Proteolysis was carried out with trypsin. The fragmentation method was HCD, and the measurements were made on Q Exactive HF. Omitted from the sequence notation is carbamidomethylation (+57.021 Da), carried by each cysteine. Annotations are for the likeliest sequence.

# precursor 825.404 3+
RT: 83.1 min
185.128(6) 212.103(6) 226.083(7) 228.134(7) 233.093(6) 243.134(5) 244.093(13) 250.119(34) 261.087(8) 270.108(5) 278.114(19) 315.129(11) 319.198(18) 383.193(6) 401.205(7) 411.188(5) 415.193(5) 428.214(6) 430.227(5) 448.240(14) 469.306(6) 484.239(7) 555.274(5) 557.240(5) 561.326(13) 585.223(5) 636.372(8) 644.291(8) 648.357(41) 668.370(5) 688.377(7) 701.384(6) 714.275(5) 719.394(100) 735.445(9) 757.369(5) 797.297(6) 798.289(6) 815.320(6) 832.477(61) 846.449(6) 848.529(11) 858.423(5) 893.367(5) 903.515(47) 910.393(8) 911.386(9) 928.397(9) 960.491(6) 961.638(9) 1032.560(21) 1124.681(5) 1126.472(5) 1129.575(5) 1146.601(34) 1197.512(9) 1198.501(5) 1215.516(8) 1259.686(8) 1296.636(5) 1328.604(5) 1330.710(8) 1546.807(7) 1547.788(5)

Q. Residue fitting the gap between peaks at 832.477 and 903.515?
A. gap=71.038; residue=alanine (A); residue mass=71.037

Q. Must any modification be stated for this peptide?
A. Yes, as follows: deamidation on N9.

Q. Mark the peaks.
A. 319.198 -> y3 +TAK, 448.240 -> y4 +E, 561.326 -> y5 +L, 648.357 -> y6 +S, 719.394 -> y7 +A, 832.477 -> y8 +I, 903.515 -> y9 +A, 1032.560 -> y10 +E, 1146.601 -> y11 +N, 1259.686 -> y12 +L, 1330.710 -> y13 +A, 1546.807 -> y15 +N[Deamidated]T, 278.114 -> b2 +NY, 714.275 -> b6, 815.320 -> b7 +T, 928.397 -> b8 +L, 1215.516 -> b11 +N[Deamidated]TA, 1328.604 -> b12 +L, 430.227 -> y4-18, 701.384 -> y7-18, 1129.575 -> y11-17, 261.087 -> b2-17, 798.289 -> b7-17, 910.393 -> b8-18, 911.386 -> b8-17, 1126.472 -> b10-18, 1197.512 -> b11-18, 1198.501 -> b11-17, 250.119 -> a2, 185.128 -> int AL, 226.083 -> int NE-18, 228.134 -> int LN, 243.134 -> int LE, 244.093 -> int NE, 315.129 -> int NEA, 401.205 -> int LN[Deamidated]TA, 428.214 -> int ALNE

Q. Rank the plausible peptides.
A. NYSGYETLN[Deamidated]TALNEAIASLETAK (prob. 0.95)

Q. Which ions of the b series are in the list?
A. b2, b6, b7, b8, b11 and b12.

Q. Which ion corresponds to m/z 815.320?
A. That's b7 at m/z 815.320, in other words the first 7 residues (NYSGYET), charge 1+.

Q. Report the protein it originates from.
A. Putative lipoprotein (PBR_0668, D8DZR1), residues 370 to 392.